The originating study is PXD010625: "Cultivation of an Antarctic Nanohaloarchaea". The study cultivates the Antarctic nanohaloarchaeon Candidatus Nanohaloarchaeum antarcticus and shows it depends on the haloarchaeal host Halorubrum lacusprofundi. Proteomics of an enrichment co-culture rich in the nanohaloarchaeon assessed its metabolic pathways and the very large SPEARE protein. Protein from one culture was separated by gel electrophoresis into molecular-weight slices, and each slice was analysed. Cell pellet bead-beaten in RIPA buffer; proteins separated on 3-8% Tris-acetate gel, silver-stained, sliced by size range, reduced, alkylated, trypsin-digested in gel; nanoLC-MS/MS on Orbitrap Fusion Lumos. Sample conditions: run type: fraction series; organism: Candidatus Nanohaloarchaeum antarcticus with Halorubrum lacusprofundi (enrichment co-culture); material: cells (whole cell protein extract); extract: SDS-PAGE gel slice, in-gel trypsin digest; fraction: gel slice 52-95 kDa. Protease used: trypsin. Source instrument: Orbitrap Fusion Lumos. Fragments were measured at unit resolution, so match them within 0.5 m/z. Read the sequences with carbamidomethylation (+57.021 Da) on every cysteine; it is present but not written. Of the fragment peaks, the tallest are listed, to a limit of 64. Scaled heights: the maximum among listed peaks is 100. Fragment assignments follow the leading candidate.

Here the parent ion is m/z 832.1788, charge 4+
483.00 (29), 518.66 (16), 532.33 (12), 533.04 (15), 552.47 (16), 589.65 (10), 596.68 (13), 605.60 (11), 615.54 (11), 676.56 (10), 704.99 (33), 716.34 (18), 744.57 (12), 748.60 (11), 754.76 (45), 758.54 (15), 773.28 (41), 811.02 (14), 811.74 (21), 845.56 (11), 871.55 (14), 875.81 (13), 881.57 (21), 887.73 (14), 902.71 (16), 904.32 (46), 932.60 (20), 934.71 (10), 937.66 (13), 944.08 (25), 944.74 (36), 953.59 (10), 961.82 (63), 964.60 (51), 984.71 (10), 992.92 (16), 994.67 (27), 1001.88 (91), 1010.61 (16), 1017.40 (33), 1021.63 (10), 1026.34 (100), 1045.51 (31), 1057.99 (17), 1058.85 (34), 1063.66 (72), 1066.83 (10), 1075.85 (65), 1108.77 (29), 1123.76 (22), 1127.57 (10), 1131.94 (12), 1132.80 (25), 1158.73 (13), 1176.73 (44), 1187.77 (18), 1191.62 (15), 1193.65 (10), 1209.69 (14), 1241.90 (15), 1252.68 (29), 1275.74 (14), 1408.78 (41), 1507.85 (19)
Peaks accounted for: b9(2+) (483.00); b10(2+) (532.33); b5 (552.47); y6 (615.54); y12(2+) (676.56); y13(2+) (704.99); y7 (744.57); b7 (748.60); y15(2+) (811.02); y16(2+) (875.81); y8 (881.57); y17(2+) (904.32); y18(2+) (961.82); b9 (964.60); y9 (1010.61); y19(2+) (1026.34); b10 (1063.66); y20-18(2+) (1066.83); y20(2+) (1075.85); y10 (1123.76); b22(2+) or b11-18 (1158.73); b11 (1176.73); y11 (1252.68); b12 (1275.74); y13 (1408.78); y14 (1507.85)
Ranked matches:
- IETHAPVTDVLVEDGEIVGVEIEHETGPGKR	secure
Modifications: none
Calculated monoisotopic mass: 3324.6838 Da
Measured neutral mass: 3324.686 Da